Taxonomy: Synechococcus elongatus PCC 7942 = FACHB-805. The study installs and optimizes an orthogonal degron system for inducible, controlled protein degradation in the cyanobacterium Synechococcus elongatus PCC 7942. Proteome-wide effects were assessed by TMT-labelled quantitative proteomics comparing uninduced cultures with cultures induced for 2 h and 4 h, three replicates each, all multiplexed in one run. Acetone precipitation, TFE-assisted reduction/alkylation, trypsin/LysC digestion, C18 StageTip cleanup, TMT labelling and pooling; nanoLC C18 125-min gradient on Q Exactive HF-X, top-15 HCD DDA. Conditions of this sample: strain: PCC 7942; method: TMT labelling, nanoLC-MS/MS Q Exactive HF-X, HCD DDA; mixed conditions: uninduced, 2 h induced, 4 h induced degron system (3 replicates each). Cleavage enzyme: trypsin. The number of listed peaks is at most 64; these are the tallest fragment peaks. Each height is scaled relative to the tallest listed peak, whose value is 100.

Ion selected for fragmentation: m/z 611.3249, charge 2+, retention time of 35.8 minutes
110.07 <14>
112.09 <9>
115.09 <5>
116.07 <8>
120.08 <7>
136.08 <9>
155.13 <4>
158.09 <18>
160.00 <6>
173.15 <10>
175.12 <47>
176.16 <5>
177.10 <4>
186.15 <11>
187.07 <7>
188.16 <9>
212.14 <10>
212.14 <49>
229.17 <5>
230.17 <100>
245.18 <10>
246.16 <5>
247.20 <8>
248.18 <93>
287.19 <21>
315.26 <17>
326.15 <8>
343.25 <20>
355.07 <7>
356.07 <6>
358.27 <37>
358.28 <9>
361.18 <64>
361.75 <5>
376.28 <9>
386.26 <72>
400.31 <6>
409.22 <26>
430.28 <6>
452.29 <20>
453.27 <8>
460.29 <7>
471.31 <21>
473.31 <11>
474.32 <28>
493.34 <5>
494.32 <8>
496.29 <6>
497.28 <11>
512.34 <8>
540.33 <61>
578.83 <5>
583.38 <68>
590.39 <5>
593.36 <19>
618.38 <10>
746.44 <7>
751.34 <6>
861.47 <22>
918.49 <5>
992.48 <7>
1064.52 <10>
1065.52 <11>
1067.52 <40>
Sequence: [TMT6plex]-LQFQDGER (99%)
PTMs: a TMT 6/10/11-plex tag on the N-terminus
Elemental formula: C50[13C]4H85N14[15N]O17
Theoretical neutral mass: 1220.6352 Da
Backbone bonds with an ion: 7 of 7
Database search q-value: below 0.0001
Matched peaks: whole tag at 230.17 | y3 at 361.18 | y1 at 175.12 | b5 at 861.47 | b2 at 471.31 | b1 at 343.25 | y1-NH3 at 158.09 | a1 at 315.26 | b3 at 618.38 | immonium R-NH3 at 112.09 | b4 at 746.44 | immonium F at 120.08 | y6 at 751.34 | b6 at 918.49 | a3 at 590.39